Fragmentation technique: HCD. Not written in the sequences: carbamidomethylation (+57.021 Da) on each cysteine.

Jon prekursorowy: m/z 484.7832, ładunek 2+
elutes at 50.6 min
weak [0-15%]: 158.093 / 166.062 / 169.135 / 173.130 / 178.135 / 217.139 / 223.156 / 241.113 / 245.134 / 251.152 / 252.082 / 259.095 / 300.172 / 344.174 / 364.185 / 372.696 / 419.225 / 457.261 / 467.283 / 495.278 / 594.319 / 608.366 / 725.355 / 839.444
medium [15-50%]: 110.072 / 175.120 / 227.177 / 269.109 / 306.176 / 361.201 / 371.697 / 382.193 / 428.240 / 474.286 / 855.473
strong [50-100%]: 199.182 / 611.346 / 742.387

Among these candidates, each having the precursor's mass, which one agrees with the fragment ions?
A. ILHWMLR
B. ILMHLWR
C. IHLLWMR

B. Matches among the b and y ions: 6 for A, 12 for B and 4 for C.

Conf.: confident
Annotation: 110.07 (immonium H), 158.09 (y1-NH3), 175.12 (y1), 199.18 (a2), 217.14 (int. LM-CO), 223.16 (int. HL-CO), 227.18 (b2), 241.11 (int. MH-CO), 245.13 (int. LM), 251.15 (int. HL), 269.11 (int. MH), 300.17 (int. LW), 306.18 (y4++), 344.17 (y2-NH3), 361.20 (y2), 371.70 (y5++), 382.19 (int. LMH), 428.24 (y6++), 457.26 (y3-NH3), 467.28 (a4), 474.29 (y3), 495.28 (b4), 594.32 (y4-NH3), 608.37 (b5), 611.35 (y4), 725.36 (y5-NH3), 742.39 (y5), 855.47 (y6)